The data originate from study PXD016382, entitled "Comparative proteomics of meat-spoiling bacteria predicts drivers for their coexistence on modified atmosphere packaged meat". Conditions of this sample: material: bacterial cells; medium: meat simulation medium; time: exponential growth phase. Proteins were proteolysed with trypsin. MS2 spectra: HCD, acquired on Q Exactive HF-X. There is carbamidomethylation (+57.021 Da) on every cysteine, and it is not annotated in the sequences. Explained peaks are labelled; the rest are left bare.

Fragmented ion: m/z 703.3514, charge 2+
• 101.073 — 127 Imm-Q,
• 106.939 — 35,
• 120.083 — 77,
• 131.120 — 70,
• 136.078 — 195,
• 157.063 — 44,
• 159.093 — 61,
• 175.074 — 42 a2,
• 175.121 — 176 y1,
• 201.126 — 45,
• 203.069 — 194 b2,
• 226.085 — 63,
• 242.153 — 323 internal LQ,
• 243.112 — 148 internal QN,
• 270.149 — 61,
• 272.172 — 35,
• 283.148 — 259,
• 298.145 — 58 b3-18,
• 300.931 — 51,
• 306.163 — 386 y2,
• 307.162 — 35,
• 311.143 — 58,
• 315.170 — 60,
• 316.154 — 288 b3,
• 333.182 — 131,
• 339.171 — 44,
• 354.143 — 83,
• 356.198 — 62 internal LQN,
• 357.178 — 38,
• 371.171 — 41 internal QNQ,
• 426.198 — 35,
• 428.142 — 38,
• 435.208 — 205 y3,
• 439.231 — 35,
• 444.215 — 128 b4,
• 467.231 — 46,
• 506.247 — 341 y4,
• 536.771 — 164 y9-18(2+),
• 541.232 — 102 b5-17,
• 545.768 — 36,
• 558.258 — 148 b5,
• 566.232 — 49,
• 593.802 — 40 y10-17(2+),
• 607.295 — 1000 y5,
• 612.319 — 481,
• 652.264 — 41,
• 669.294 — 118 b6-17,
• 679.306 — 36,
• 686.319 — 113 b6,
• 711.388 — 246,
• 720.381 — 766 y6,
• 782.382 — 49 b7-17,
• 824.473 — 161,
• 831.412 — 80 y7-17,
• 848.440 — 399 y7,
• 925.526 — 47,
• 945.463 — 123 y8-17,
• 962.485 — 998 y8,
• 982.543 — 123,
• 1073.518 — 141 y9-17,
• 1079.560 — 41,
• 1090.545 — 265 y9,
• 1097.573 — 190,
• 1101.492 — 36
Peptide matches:
1. SDLQNQITAEMR (0.99)
Mods: none | Chemical formula: C56H96N18O22S | Calculated monoisotopic mass: 1404.6667 Da | Precursor mass error: +15.3 ppm | Bonds covered: 10 of 11 | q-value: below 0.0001 | Source protein: NH(3)-dependent NAD(+) synthetase (nadE, A0A7Z8D0T2) | Organism: Carnobacterium divergens | Measured neutral mass: 1404.688 Da